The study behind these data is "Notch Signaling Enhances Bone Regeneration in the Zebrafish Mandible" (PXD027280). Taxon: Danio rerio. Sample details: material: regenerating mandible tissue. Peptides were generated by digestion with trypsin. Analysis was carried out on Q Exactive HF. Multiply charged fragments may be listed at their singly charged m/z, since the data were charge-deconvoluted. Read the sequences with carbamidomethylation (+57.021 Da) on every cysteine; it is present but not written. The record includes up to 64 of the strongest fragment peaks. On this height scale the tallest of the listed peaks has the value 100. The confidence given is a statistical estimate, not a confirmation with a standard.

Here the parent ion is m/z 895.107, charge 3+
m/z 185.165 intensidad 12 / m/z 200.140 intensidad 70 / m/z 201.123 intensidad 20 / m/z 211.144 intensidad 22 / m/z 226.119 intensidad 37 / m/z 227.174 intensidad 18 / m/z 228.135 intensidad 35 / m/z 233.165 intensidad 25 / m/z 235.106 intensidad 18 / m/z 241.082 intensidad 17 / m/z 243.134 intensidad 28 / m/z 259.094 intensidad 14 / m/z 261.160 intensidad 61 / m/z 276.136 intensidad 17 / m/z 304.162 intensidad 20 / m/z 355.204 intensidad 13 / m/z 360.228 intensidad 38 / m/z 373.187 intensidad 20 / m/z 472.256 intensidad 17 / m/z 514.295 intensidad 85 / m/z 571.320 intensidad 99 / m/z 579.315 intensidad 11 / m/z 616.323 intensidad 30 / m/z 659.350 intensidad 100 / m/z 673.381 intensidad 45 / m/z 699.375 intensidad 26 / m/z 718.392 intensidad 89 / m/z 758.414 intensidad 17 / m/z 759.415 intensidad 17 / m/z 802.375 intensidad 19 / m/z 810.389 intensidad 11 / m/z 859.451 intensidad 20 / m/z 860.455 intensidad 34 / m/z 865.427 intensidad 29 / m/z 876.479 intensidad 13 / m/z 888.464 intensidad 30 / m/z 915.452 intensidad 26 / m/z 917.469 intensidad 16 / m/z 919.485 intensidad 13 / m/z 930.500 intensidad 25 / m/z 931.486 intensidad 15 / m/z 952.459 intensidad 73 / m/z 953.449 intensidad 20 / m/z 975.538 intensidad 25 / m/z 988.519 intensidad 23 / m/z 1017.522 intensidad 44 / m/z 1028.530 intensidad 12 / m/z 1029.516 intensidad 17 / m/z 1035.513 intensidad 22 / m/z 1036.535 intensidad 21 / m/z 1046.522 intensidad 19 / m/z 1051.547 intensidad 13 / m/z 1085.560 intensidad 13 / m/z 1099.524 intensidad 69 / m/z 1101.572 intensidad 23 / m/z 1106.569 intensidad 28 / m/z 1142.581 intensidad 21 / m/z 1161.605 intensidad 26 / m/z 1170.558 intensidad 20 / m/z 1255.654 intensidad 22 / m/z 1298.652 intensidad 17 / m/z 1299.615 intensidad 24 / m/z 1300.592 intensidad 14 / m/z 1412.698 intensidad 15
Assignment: NLPQFVSNELLEEAFSM(+15.99)FGPIER
Certainty: very strong
Mods: oxidation on M17; Chemical formula: C121H183N29O38S; Intensity explained: 41%; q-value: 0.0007; Source protein: Non-POU domain-containing octamer-binding protein isoform X1 (nono, A0AC58JHG1); Position in protein: 152-174; Taxon: Danio rerio; Observed mass: 2682.299 Da; Residues whose order the peaks leave open: N1-L2, P3-V6, S7-E9, P20-I21, E22-R23
Matched peaks: 304.162 is y2, 514.295 is y4, 571.320 is y5, 718.392 is y6, 865.427 is y7, 952.459 is y8, 1099.524 is y9, 1170.558 is y10, 1299.615 is y11, 228.135 is b2, 699.375 is b6, 1029.516 is b9, 1142.581 is b10, 1255.654 is b11, 1106.569 is y10-64, 200.140 is a2, 373.187 is internal PQF, 472.256 is internal PQFV